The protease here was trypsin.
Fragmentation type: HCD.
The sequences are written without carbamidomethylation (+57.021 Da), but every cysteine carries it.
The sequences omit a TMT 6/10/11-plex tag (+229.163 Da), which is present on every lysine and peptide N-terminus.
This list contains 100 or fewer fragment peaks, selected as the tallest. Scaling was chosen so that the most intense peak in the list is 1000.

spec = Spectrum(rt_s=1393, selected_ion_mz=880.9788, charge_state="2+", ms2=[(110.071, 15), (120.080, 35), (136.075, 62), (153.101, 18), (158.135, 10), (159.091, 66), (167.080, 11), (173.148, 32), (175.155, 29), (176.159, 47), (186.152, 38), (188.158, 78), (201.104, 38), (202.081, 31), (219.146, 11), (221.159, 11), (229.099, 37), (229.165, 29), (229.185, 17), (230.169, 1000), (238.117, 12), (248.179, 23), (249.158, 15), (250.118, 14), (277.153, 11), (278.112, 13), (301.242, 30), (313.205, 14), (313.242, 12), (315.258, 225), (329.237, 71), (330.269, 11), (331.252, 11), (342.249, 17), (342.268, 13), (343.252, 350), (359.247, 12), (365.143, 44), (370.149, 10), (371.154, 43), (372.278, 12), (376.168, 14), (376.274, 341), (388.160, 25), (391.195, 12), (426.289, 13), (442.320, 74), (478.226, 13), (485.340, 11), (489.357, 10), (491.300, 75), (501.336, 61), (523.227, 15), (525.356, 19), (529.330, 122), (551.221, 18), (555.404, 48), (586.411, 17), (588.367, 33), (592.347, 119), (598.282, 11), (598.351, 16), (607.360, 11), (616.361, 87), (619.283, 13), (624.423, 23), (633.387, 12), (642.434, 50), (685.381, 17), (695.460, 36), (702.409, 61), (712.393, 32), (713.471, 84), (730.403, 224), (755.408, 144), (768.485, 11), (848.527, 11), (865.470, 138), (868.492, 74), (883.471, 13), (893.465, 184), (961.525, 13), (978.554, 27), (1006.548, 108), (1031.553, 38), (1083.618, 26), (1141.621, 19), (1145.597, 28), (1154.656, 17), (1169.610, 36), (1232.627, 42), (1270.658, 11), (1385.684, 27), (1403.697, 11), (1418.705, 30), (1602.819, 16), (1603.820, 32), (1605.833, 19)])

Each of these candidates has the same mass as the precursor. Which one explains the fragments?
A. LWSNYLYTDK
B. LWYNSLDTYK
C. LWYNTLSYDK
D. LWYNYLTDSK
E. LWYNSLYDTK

A; LWSNYLYTDK.

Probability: 99%
Annotation:
- Y immonium, 136.075
- W immonium, 159.091
- internal-SN, 202.081
- cleaved tag, 230.169
- internal-YL-CO, 249.158
- internal-NY-CO, 250.118
- internal-YL, 277.153
- internal-NY, 278.112
- a1, 315.258
- b1, 343.252
- y1-NH3, 359.247
- internal-SNY, 365.143
- internal-WSN-H2O, 370.149
- y1, 376.274
- internal-WSN, 388.160
- internal-NYL, 391.195
- internal-SNYL, 478.226
- y2, 491.300
- a2, 501.336
- b2, 529.330
- internal-WSNY, 551.221
- a3, 588.367
- y3, 592.347
- b3-H2O, 598.351
- b3, 616.361
- a4, 702.409
- b4-H2O, 712.393
- b4, 730.403
- y4, 755.408
- a5, 865.470
- y5, 868.492
- b5, 893.465
- a6, 978.554
- b6, 1006.548
- y6, 1031.553
- a7, 1141.621
- y7, 1145.597
- b7, 1169.610
- y8, 1232.627
- b8, 1270.658
- b9, 1385.684
- y9, 1418.705